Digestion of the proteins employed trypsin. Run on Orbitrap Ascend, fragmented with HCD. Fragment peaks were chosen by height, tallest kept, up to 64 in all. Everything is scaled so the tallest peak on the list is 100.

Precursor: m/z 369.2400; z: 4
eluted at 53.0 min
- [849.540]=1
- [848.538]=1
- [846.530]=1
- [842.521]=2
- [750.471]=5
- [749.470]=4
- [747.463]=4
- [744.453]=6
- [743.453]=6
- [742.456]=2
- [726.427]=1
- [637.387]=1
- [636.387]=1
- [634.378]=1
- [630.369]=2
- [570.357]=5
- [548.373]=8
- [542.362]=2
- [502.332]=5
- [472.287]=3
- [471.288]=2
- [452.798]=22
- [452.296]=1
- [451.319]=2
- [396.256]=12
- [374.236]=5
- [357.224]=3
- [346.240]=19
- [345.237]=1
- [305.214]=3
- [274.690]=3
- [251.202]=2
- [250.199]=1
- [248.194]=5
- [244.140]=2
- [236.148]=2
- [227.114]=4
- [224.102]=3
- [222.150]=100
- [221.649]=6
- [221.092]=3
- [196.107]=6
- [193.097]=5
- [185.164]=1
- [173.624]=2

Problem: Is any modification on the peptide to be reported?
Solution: Yep: a TMTpro tag on the N-terminus, dehydration on S1 and a TMTpro tag on K4.

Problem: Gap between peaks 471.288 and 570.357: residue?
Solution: It works out to 99.069, which fits valine (V) (residue mass 99.068).

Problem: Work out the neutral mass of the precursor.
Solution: Applying (m/z − 1.00728) × 4 yields 1472.931 Da.

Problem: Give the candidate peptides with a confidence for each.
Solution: (+304.21)-S(-18.01)PVK(+304.21)TVPR
Confidence: 0.90

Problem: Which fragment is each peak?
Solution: cleaved tag = 305.214 | a1 = 346.240 | b1 = 374.236 | y5^2 = 452.798 | b2 = 471.288 | y4 = 472.287 | y6^2 = 502.332 | a3 = 542.362 | b3 = 570.357